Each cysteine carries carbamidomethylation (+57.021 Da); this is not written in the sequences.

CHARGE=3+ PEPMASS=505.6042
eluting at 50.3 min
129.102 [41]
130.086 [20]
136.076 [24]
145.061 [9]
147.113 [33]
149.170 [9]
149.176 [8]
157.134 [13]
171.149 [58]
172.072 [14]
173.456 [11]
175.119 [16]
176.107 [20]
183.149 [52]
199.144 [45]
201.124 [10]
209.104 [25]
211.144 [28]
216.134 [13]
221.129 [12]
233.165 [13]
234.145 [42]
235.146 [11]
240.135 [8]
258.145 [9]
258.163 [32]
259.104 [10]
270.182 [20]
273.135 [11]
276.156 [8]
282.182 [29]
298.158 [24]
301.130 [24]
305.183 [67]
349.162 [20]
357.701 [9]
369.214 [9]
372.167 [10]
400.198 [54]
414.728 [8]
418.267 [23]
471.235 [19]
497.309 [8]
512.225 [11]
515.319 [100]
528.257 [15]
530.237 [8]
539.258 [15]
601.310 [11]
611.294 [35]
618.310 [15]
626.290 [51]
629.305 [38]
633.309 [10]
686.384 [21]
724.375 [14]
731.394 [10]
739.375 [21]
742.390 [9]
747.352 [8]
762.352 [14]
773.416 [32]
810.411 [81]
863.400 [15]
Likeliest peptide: VYHAGTLSGNPIASK
Probability: 0.99
Modified residues: none
Molecular formula: C67H107N19O21
Mass error: +1.2 ppm
From protein: Glutamate-1-semialdehyde 2,1-aminomutase (hemL, Q8RFY7)
Neutral mass: 1513.791 Da
Residues the ladder does not order: V1-H3, G9-N10
Assigned peaks: 515.319 y_5; 305.183 y_3; 400.198 b_3; 183.149 internal-PI-CO; 234.145 y_2; 129.102 y_1-H2O; 629.305 b_6; 611.294 b_6-H2O; 147.113 y_1; 258.163 y_5^2; 773.416 y_8; 282.182 internal-PIA; 211.144 internal-PI; 209.104 internal-HA; 301.130 internal-YH; 136.076 imm(Y); 418.267 y_4; 686.384 y_7; 130.086 y_1-NH3; 471.235 b_4; 528.257 b_5; 172.072 internal-GN; 724.375 b_7-H2O; 216.134 y_2-H2O; 273.135 internal-YH-CO; 235.146 a_2; 601.310 a_6; 201.124 y_4-NH3^2; 259.104 internal-SGN; 372.167 internal-YHA; 742.390 b_7; 258.145 internal-LSG; 145.061 internal-SG; 369.214 internal-PIAS; 240.135 internal-LSG-H2O; 497.309 y_5-H2O
Further peaks fit a co-eluting peptide: VVALSGGYSR, 2+, precursor 504.78. Ions: 175.119 y_1; 199.144 b_2; 270.182 b_3; 539.258 y_5; 626.290 y_6; 739.375 y_7; 810.411 y_8

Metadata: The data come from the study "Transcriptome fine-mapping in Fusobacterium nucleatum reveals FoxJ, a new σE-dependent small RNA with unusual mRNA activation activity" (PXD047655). The sample originates from Fusobacterium nucleatum subsp. nucleatum ATCC 23726. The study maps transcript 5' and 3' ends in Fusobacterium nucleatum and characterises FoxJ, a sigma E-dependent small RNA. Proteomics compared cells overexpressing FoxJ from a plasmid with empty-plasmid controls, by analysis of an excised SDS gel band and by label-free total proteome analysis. Recorded for this sample: strain: ATCC 23726; material: cells; genome: NZ_CP028109.1. Proteins were subjected to digestion with trypsin. Fragmentation: HCD; instrument: Orbitrap Fusion.